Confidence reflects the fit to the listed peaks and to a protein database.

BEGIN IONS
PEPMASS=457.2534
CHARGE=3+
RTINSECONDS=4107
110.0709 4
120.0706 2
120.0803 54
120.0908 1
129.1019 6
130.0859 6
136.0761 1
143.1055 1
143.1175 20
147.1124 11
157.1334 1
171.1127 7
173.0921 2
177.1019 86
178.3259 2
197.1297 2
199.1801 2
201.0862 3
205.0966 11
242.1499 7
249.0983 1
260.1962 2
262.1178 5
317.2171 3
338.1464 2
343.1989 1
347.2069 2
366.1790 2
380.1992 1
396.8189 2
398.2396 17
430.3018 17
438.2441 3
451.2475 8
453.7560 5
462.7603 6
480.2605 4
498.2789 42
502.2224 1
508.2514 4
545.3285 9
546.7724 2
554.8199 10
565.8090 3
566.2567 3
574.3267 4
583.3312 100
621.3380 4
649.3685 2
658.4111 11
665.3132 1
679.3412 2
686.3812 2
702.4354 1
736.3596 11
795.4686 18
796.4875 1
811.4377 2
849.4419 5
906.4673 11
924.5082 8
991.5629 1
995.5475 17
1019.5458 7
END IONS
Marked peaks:
- 110.0709: immonium H
- 120.0803: immonium F
- 129.1019: y1-H2O
- 130.0859: y1-NH3
- 143.1175: int GI-CO
- 147.1124: y1
- 171.1127: int GI
- 173.0921: int AE-CO
- 177.1019: a2
- 201.0862: int AE
- 205.0966: b2
- 242.1499: int GIA
- 260.1962: y2
- 262.1178: b3
- 317.2171: y3
- 338.1464: int AEH
- 366.1790: int HID
- 398.2396: y7²⁺
- 430.3018: y4
- 438.2441: y12³⁺
- 451.2475: parent-H2O³⁺
- 453.7560: y8-H2O²⁺
- 462.7603: y8²⁺
- 498.2789: y9²⁺
- 545.3285: y5
- 546.7724: b11-H2O²⁺
- 554.8199: y10²⁺
- 574.3267: y11-H2O²⁺
- 583.3312: y11²⁺
- 658.4111: y6
- 795.4686: y7
- 924.5082: y8
- 995.5475: y9
Candidate sequences:
  GFGIAEHIDLGIK | very high
Mods: none | Theoretical neutral mass: 1368.7402 Da | Precursor error: -1.3 ppm | Matched intensity: 86% | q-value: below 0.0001 | Termini: one end was not made by the enzyme

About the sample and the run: Species listed for the study: Yarrowia lipolytica and Rhodotorula toruloides. The sample: strain: IFO0880; material: cells; method: label-free data-dependent acquisition, Orbitrap Fusion Lumos. Enzymatic digestion was performed using trypsin. Dissociation method: HCD.